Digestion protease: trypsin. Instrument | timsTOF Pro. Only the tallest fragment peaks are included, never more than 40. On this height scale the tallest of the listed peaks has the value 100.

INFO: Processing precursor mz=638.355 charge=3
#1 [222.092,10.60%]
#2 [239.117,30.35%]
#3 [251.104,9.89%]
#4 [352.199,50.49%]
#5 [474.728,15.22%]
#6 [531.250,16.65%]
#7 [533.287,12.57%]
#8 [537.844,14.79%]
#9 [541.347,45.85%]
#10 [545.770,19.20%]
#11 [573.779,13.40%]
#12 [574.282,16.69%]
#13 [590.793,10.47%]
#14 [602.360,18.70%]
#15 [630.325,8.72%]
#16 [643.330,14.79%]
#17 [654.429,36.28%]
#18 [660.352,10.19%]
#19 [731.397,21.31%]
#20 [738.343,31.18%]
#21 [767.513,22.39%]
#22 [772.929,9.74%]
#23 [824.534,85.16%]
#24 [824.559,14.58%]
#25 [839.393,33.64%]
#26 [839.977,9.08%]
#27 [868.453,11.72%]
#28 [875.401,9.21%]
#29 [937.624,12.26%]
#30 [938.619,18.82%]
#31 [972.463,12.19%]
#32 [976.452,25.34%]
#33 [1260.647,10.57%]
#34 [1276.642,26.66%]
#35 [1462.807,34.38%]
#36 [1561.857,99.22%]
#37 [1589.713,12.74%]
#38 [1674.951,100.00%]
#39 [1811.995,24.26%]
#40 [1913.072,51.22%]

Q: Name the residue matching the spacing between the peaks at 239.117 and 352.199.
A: Peak-to-peak difference 113.082; matches leucine or isoleucine (L/I), residue mass 113.084.

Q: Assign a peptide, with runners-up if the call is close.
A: THIVGSDEHLGILGPVIR - very high

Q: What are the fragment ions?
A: 239.12 (b2), 352.20 (b3), 537.84 (y10^2), 541.35 (y5), 573.78 (b11^2), 574.28 (b11^2+i), 602.36 (y11^2), 630.33 (b12^2), 654.43 (y6), 767.51 (y7), 772.93 (y15-17^2), 824.53 (y8), 839.39 (b8), 937.62 (y9), 976.45 (b9), 1462.81 (y14), 1561.86 (y15), 1674.95 (y16), 1812.00 (y17), 1913.07 (precursor)

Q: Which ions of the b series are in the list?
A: b2, b3, b8, b9, b11 and b12.

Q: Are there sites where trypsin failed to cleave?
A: Zero missed sites.